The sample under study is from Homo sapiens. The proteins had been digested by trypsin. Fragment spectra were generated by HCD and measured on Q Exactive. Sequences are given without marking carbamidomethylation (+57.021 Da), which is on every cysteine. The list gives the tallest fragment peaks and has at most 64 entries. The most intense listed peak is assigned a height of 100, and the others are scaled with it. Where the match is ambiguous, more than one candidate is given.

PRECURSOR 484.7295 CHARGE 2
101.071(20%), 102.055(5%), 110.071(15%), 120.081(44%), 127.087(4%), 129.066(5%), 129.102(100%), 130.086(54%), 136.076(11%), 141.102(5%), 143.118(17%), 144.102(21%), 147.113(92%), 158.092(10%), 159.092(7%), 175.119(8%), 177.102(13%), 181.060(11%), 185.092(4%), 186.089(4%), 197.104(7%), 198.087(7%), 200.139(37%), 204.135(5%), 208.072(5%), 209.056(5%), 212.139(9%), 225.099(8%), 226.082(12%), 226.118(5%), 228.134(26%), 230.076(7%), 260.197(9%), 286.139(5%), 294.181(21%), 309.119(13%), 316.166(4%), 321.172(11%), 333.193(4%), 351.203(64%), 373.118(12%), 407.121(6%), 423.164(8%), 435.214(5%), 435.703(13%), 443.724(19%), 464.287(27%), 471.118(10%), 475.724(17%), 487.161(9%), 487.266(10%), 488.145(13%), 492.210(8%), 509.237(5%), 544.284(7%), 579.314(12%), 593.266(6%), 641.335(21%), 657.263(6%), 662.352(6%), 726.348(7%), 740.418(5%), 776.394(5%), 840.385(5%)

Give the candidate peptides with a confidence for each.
{"QNM(+15.99)DLGFK": "99%"}

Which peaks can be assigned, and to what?
- 147.113: y1
- 294.181: y2
- 351.203: y3
- 464.287: y4
- 579.314: y5
- 726.348: y6
- 840.385: y7
- 129.102: y1-H2O
- 130.086: y1-NH3
- 333.193: y3-H2O
- 662.352: y6-CH4SO
- 776.394: y7-CH4SO
- 225.099: b2-H2O
- 226.082: b2-NH3
- 373.118: b3-NH3
- 487.161: b4-H2O
- 488.145: b4-NH3
- 657.263: b6-H2O
- 101.071: a1
- 475.724: parent-H2O++
- 286.139: int(DLG)
- 120.081: imm(F)

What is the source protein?
Serpin A12 (SERPINA12, Q8IW75), residues 51 to 58.